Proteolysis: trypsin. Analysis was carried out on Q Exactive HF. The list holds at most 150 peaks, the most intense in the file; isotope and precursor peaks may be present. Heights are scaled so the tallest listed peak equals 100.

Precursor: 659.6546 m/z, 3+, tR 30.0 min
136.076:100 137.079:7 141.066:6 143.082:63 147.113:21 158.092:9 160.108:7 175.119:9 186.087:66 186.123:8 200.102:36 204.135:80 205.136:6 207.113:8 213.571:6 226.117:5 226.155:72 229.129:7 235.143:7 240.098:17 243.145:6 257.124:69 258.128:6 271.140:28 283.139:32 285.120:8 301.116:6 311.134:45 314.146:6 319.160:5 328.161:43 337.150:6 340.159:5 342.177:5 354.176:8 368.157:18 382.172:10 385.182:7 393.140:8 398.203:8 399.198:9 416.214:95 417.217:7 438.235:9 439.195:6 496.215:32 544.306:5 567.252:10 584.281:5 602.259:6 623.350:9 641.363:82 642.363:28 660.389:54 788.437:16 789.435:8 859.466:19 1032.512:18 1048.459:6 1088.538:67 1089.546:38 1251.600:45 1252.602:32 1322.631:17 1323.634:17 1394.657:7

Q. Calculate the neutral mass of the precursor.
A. Evaluating 3 × (m/z − 1.00728) gives 1975.942 Da.

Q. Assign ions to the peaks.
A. 136.076 Y immonium; 137.079 Y immonium+i; 143.082 b2; 147.113 y1; 158.092 QG-CO internal; 186.087 QG internal; 186.123 y2-H2O; 200.102 AQ internal; 204.135 y2; 205.136 y2+i; 226.155 PK internal; 243.145 a3; 257.124 AQG internal; 258.128 AQG internal+i; 271.140 b3; 301.116 GGDA internal; 311.134 b4-NH3; 314.146 GAAN internal; 319.160 y3; 328.161 b4; 382.172 b5-NH3; 393.140 YGGD internal; 398.203 y4-H2O; 399.198 b5; 416.214 y4; 417.217 y4+i; 438.235 PKPD internal; 544.306 y5; 567.252 b7-NH3; 584.281 b7; 623.350 y6-H2O; 641.363 y6; 642.363 y6+i; 788.437 y7; 789.435 y7+i; 859.466 y8; 1088.538 y11; 1089.546 y11+i; 1251.600 y12; 1252.602 y12+i; 1322.631 y13; 1323.634 y13+i

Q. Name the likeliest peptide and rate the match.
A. {"AAQGAANAAYGGDAFPKPDGK": "firm"}

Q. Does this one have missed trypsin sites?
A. Zero missed sites.